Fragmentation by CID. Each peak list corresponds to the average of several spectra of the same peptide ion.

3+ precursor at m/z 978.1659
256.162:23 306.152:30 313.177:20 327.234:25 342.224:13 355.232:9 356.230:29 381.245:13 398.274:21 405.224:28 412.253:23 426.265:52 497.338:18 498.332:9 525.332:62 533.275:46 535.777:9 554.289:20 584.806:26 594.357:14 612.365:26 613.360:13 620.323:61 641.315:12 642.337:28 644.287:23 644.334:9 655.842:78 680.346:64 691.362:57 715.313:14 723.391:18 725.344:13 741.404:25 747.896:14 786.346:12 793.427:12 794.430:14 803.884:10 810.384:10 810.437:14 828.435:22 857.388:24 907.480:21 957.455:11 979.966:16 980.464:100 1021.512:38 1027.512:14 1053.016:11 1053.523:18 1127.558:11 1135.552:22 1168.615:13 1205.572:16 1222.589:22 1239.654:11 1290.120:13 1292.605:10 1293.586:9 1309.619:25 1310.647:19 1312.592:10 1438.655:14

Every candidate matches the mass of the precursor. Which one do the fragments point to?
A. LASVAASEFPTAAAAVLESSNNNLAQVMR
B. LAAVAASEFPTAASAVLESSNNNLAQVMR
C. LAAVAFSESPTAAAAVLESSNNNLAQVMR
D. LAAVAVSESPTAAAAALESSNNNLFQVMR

Candidate D.

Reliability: secure, 99%
Marked peaks:
mz,ion
680.346,y5
525.332,b6
426.265,b5
533.275,y4
1021.512,y8
306.152,y2
405.224,y3
612.365,b7
741.404,b8
1309.619,y11
327.234,a4
256.162,b3
1135.552,y9
828.435,b9
1222.589,y10
907.480,y7
398.274,a5
723.391,b8-H2O
1053.523,y20++ isotope
497.338,a6
1205.572,y10-NH3
594.357,b7-H2O
810.437,b9-H2O
1438.655,y12
1168.615,b13
613.360,b7 isotope
793.427,y6
1239.654,b14
1053.016,y20++
1292.605,y11-NH3
498.332,a6 isotope
355.232,b4